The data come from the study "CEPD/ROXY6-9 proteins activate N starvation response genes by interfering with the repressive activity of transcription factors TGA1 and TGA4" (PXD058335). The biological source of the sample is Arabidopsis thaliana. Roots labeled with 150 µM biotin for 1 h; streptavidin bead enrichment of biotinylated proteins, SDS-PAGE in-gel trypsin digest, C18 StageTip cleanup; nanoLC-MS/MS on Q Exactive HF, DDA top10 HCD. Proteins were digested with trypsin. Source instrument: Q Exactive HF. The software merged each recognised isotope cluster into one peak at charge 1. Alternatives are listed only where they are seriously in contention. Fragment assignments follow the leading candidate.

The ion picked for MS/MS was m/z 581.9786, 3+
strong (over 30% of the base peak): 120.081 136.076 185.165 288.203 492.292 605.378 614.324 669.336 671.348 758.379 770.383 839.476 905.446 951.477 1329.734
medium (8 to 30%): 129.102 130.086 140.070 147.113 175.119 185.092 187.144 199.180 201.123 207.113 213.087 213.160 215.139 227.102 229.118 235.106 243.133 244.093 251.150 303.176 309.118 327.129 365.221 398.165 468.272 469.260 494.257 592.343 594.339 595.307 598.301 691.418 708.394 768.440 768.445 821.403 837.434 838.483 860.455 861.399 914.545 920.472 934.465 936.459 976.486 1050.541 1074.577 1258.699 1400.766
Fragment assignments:
y1 +R 175.119
y2 +L 288.203
y5 +PND 614.324
y6 +G 671.348
y7 +S 758.379
y8 +F 905.446
y9 +A 976.486
b2 +HL 251.150
b4 +IQ 492.292
b5 +L 605.378
b6 +Y 768.440
b7 +A 839.476
internal DL-CO 201.123
internal YA-CO 207.113
internal DL 229.118
internal YA 235.106
internal PND 327.129
Imm-F 120.081
Imm-Y 136.076
Candidate: HLIQLYAFSGPNDLR
Probability correct: 99%
Modified residues: none
Formula: C80H122N22O22
Monoisotopic mass: 1742.9104 Da
Precursor error: +2.0 ppm